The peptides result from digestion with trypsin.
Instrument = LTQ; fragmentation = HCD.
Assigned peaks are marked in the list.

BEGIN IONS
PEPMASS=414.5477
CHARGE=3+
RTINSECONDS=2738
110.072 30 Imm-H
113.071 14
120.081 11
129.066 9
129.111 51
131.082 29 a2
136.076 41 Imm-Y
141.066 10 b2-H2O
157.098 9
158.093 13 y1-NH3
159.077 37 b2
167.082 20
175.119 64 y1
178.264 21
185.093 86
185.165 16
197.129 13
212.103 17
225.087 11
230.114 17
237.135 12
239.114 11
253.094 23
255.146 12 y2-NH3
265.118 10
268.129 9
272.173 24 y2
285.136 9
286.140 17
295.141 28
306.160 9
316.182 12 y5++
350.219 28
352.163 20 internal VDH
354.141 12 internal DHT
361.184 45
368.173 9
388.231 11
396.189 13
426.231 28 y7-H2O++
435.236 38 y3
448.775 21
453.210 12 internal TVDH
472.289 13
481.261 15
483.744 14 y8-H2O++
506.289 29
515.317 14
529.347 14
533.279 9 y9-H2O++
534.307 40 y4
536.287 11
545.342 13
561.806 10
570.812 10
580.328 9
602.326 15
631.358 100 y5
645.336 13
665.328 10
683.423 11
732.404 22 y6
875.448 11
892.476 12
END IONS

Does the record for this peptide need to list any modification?
No, none to report.

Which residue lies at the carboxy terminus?
Arginine (R).

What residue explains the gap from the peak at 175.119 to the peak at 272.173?
Difference 97.054, in line with proline (P) (residue mass 97.053).

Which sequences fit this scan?
GTVDHTPVYPR (confident, 99%)

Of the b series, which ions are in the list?
b2.